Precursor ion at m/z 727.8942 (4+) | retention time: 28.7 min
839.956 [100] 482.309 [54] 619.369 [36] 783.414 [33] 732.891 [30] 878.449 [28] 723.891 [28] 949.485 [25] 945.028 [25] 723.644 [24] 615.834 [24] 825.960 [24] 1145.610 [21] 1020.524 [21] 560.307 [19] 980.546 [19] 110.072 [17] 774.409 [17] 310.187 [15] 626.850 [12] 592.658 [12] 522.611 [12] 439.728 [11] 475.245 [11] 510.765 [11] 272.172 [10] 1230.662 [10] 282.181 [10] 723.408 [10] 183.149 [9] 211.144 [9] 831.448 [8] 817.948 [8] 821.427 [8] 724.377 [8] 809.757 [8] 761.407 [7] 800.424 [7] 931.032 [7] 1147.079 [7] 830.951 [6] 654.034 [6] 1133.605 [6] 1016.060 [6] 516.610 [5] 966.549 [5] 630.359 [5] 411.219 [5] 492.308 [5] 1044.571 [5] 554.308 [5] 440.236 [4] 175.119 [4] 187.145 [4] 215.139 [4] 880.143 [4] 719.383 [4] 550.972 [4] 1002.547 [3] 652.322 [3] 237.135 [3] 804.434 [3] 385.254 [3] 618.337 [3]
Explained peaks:
* 175.119 = y1
* 272.172 = y2
* 385.254 = y3
* 482.309 = y4
* 619.369 = y5
* 310.187 = y5(2+)
* 821.427 = y7
* 411.219 = y7(2+)
* 878.449 = y8
* 439.728 = y8(2+)
* 949.485 = y9
* 475.245 = y9(2+)
* 1020.524 = y10
* 510.765 = y10(2+)
* 1133.605 = y11
* 1230.662 = y12
* 615.834 = y12(2+)
* 237.135 = b2
* 492.308 = b4
* 626.850 = b11(2+)
* 732.891 = b13(2+)
* 783.414 = b14(2+)
* 522.611 = b14(3+)
* 839.956 = b15(2+)
* 560.307 = b15(3+)
* 592.658 = b16(3+)
* 945.028 = b17(2+)
* 630.359 = b17(3+)
* 980.546 = b18(2+)
* 654.034 = b18(3+)
* 1016.060 = b19(2+)
* 1044.571 = b20(2+)
* 1145.610 = b22(2+)
* 809.757 = b23(3+)
* 618.337 = b11-NH3(2+)
* 723.891 = b13-H2O(2+)
* 724.377 = b13-NH3(2+)
* 774.409 = b14-H2O(2+)
* 830.951 = b15-H2O(2+)
* 831.448 = b15-NH3(2+)
* 723.644 = prec-NH3(4+)
* 183.149 = int. LP-CO
* 187.145 = int. TL-CO
* 211.144 = int. LP
* 215.139 = int. TL
* 282.181 = int. PLA
* 110.072 = immonium H
Rank 1: HVVRPPPRSPEPDTLPLAAGSDHPLPR, probability 99%
Mods: none
Theoretical neutral mass: 2907.5468 Da
Mass error: +0.3 ppm
Share of listed intensity explained: 87%
Cleavages seen: 16 of 26
Neutral mass: 2907.548 Da

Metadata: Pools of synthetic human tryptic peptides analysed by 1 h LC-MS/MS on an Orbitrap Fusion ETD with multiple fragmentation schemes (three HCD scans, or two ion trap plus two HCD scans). The sample: run type: standard. Frag. method: HCD. Material: synthetic peptides.